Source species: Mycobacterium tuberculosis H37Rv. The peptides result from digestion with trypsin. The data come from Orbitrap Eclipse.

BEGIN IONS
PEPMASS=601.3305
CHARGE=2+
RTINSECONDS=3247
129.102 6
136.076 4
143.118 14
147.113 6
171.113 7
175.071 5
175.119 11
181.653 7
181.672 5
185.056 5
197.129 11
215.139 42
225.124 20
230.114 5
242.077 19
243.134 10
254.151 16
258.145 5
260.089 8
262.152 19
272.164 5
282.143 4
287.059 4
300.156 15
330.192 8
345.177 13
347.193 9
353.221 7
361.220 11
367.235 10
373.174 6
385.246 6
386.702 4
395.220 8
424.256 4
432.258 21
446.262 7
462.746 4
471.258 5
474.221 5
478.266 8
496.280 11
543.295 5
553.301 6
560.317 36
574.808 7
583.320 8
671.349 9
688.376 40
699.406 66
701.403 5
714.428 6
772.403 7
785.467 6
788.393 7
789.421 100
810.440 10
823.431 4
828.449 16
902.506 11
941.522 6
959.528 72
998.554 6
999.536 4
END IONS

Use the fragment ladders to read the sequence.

Precursor m/z 601.3305 at 2+ works out to 1200.646 Da neutral mass.

y fragments, read from the C-terminus, starting with one water and one proton (19.018):
y1 175.119: +156.101 = R
y2 262.152: +87.033 = S
y3 361.220: +99.068 = V
y4 432.258: +71.038 = A
y5 560.317: +128.059 = Q
y6 688.376: +128.059 = Q
y7 789.421: +101.045 = T
y8 902.506: +113.085 = L/I
y9 959.528: +57.022 = G
What remains between the final y ion and the whole peptide (MH+)? 242.13 = a gap that could be E + L/I, or K + N

b series, reading in from the N-terminus, initial value a proton (1.007):
b2 243.134: +242.127 = a gap that could be E + L/I, or K + N
b3 300.156: +57.022 = G

Sequence with mass gaps: [242.127]GLTQQAVSR. Each L may be isoleucine.

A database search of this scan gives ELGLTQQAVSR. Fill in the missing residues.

EL accounts for the 242.127 gap (calc. 242.127).
The peptide's calculated mass is 1200.646 Da.

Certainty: very strong, 99%
Annotated peaks: internal LG-28 143.12, internal LG 171.11, y1 175.12, a2 215.14, b2-18 225.12, internal TQ 230.11, b2 243.13, internal AVS 258.15, y2 262.15, a3 272.16, b3-18 282.14, b3 300.16, y3 361.22, internal LGLT 385.25, y7-17^2+ 386.70, y7^2+ 395.22, y4 432.26, y9-18^2+ 471.26, b5-18 496.28, y5-17 543.30, y5 560.32, y6-17 671.35, y6 688.38, y7-17 772.40, y7 789.42, b8-18 823.43, y8 902.51, y9-18 941.52, y9 959.53